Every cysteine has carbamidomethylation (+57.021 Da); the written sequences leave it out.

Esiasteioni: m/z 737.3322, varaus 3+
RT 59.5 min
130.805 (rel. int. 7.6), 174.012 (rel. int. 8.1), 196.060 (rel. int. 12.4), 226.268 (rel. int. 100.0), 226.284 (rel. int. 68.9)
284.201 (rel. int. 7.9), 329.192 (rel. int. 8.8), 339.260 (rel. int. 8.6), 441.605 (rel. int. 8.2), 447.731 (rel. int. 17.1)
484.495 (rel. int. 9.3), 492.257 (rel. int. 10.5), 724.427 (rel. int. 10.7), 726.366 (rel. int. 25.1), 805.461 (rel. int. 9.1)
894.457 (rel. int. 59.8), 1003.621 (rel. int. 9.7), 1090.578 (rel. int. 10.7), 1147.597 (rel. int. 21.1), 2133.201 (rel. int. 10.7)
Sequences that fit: {"EM(ox)DEEAGGEVGPVPAPHYPGR": 0.90}
Molecular formula: C94H140N26O34S | Precursor error: +0.1 ppm | Share of listed intensity explained: 36% | Cleavages seen: 6 of 20 | Source protein: Uncharacterized protein (CHLRE_17g744147v5, A0A2K3CS00) | Protein positions: 2070-2090 | Taxon: Chlamydomonas reinhardtii | Order not shown by the fragments: E1-V10, P12-V13, P14-A15, P16-H17, P19-R21
Peak labels:
130.805 (rel. int. 7.6) (?), 174.012 (rel. int. 8.1) (?), 196.060 (rel. int. 12.4) (?), 226.268 (rel. int. 100.0) (?), 226.284 (rel. int. 68.9) (?)
284.201 (rel. int. 7.9) (?), 329.192 (rel. int. 8.8) (y3), 339.260 (rel. int. 8.6) (?), 441.605 (rel. int. 8.2) (?), 447.731 (rel. int. 17.1) (y8++)
484.495 (rel. int. 9.3) (?), 492.257 (rel. int. 10.5) (y4), 724.427 (rel. int. 10.7) (?), 726.366 (rel. int. 25.1) (y6), 805.461 (rel. int. 9.1) (?)
894.457 (rel. int. 59.8) (y8), 1003.621 (rel. int. 9.7) (?), 1090.578 (rel. int. 10.7) (y10), 1147.597 (rel. int. 21.1) (y11), 2133.201 (rel. int. 10.7) (?)

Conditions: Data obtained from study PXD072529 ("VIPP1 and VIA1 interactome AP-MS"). The study covers Synechocystis sp. PCC 6803 and Chlamydomonas reinhardtii. Recorded for this sample: extract: co-immunoprecipitation eluate, in-gel trypsin digest. The protease here was trypsin. Fragmentation: HCD.